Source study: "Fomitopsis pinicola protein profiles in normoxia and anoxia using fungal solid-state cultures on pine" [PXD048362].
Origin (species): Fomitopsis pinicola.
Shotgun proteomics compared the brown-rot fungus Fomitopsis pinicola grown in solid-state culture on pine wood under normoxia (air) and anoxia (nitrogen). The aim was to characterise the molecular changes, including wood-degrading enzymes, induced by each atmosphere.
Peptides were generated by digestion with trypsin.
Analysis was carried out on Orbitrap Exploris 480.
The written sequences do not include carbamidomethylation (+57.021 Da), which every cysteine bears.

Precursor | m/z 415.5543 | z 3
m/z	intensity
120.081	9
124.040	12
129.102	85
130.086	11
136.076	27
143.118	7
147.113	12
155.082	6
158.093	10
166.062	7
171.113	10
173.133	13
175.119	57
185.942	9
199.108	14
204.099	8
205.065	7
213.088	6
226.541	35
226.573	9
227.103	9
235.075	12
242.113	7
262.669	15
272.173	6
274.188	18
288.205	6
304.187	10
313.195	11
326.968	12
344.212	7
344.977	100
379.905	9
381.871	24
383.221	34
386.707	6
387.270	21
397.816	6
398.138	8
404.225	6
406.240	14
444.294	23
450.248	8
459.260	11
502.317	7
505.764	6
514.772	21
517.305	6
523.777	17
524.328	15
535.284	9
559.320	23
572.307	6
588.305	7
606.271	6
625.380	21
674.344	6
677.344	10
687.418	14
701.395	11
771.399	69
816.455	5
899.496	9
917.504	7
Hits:
- TPETEKDGIVR (0.99)
Mods: none
Molecular formula: C52H89N15O20
Monoisotopic mass: 1243.6408 Da
Precursor mass error: +0.2 ppm
Matched intensity: 30%
Bond coverage: 10 of 10
Precursor neutral mass: 1243.641 Da
Order taken from the database: none
Explained peaks: 158.093: y(1)-NH3+, 171.113: a(2)+, 175.119: y(1)+, 199.108: b(2)+, 274.188: y(2)+, 344.212: y(6)++, 381.871: y(10)+++, 387.270: y(3)+, 444.294: y(4)+, 450.248: y(8)-H2O++, 459.260: y(8)++, 514.772: y(9)-H2O++, 523.777: y(9)++, 559.320: y(5)+, 572.307: y(10)++, 687.418: y(6)+, 816.455: y(7)+, 899.496: y(8)-H2O+, 917.504: y(8)+